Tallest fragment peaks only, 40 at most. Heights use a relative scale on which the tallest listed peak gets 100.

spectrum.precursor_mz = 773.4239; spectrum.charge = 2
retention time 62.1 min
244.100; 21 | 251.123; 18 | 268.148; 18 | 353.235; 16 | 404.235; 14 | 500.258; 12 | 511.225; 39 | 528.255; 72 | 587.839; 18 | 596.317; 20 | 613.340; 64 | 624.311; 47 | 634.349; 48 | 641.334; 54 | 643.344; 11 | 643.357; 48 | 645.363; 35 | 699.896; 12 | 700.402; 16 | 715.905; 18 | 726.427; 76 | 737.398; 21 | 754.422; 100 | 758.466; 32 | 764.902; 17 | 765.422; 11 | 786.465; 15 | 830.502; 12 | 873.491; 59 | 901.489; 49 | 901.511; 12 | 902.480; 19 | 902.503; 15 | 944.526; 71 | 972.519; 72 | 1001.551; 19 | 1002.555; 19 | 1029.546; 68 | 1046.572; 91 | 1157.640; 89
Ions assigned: y6 (645.363), y10++ (587.839), y12++ +QQ (715.905), b4 (528.255), b5 +L (641.334), b6 +I (754.422), b7 +F (901.489), b8 +A (972.519), b9 +G (1029.546), b10 +K (1157.640), b11++ +Q (643.357), b12++ +L (699.896), y9-NH3 (1001.551), b4-NH3 (511.225), b5-NH3 (624.311), b6-NH3 (737.398), b11-H2O++ (634.349), a4 (500.258), a5 (613.340), a6 (726.427), a7 (873.491), a8 (944.526), parent-NH3++ (764.902), b12++ isotope (700.402), y9-NH3 isotope (1002.555)
Assignment: DQQRLIFAGKQLE
Confidence: 0.99
Modifications: none | Chemical formula: C68H112N20O21 | Monoisotopic mass: 1544.8311 Da | Precursor mass error: +1.4 ppm | Share of listed intensity explained: 78% | Bond coverage: 11 of 12 | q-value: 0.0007 | Neutral mass: 1544.833 Da

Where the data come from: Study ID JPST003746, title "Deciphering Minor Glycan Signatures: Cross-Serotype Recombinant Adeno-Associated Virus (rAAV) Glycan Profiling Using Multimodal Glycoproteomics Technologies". The study profiles minor glycan signatures in recombinant adeno-associated virus preparations across serotypes using lectin microarrays and LC-MS/MS glycoproteomics. Runs compare Urtica dioica lectin (UDA) single-step protein-level enrichment with UDA protein/glycopeptide dual enrichment around Asp-N digestion, on vectors of different serotypes including empty capsids. Experimental condition: organism: adeno-associated virus (recombinant vector); strain: AAV serotype 5; material: purified recombinant AAV vector preparation. Proteins were subjected to digestion with Asp-N. The instrument was timsTOF fleX MALDI-2.